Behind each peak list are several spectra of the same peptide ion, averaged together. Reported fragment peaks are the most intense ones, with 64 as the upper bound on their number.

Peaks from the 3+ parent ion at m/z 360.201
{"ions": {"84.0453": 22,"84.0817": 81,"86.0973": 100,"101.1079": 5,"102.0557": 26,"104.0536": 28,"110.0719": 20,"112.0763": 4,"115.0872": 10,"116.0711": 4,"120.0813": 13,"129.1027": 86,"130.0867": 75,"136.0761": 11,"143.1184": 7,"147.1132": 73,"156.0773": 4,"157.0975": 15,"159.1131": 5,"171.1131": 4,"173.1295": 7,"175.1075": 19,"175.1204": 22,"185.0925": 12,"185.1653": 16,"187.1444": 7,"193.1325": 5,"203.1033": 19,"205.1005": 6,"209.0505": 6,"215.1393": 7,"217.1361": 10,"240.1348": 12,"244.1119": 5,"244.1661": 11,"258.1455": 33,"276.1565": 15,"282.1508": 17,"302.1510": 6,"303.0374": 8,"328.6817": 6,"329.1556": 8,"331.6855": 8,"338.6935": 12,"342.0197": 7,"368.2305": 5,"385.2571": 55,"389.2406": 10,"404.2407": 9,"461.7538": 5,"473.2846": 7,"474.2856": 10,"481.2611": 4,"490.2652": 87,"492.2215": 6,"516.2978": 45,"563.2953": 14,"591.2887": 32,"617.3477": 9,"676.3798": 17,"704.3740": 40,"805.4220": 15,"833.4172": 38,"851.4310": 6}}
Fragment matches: 84.0453 imm(E-H2O) | 84.0817 imm(K-NH3) | 86.0973 imm(L/I) | 101.1079 imm(K) | 102.0557 imm(E) | 129.1027 a2 | 130.0867 y1-NH3 | 136.0761 imm(Y) | 147.1132 y1 | 157.0975 b2 | 258.1455 y2-H2O | 276.1565 y2 | 329.1556 internal GDR | 389.2406 y3 | 404.2407 y6++ | 461.7538 y7++ | 481.2611 y8-H2O++ | 490.2652 y8++ | 492.2215 internal GDRY | 563.2953 a5 | 591.2887 b5
Putative IDs: {"VGDRYVLEK": "very high, 99%"}
Chemical formula: C48H79N13O15
Calculated monoisotopic mass: 1077.5819 Da
Intensity explained: 55%
From protein: Phosphoglucosamine mutase (glmM, P31120)
Protein's organism: Escherichia coli
Order not shown by the fragments: R4-Y5

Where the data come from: Taxonomy: Escherichia coli. Ions fragmented via HCD.